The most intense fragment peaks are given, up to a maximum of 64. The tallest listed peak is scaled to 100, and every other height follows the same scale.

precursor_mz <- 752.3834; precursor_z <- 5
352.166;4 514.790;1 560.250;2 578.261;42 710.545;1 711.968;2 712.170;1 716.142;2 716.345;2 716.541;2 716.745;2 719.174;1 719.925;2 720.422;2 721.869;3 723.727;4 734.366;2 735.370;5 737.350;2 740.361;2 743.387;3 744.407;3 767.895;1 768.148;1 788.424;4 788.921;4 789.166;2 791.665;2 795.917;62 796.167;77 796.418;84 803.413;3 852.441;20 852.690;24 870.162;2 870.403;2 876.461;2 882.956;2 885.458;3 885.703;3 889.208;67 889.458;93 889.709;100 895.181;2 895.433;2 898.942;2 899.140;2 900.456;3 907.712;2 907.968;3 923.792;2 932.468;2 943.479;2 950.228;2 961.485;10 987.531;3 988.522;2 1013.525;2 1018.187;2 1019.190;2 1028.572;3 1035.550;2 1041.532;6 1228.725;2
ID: YVERSEIVVGSKEVPPKEGEPTGDDAIKGIPEFW
Assignment confidence: weak
Observed mass: 3756.881 Da
Marked peaks: y2 = 352.17, y4-H2O = 560.25, y4 = 578.26, y13-NH3++ = 716.35, b14++ = 788.42, b14++ isotope = 788.92, y7 = 876.46, b26+++ = 923.79, b27+++ = 961.49

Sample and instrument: The origin of the sample is Chlamydomonas reinhardtii. Native lysate fractionated on BioSep SEC-s-4000; fractions crosslinked with 0.5 mM DSSO for 1 h, ultrafiltered, reduced/alkylated, digested with trypsin or chymotrypsin, C18 desalted; Orbitrap Fusion Lumos, 135 min data-dependent MS2 (CID) and MS3 (HCD) crosslink method. Proteins were proteolysed with chymotrypsin. Recorded with CID fragmentation (instrument: Orbitrap Fusion Lumos).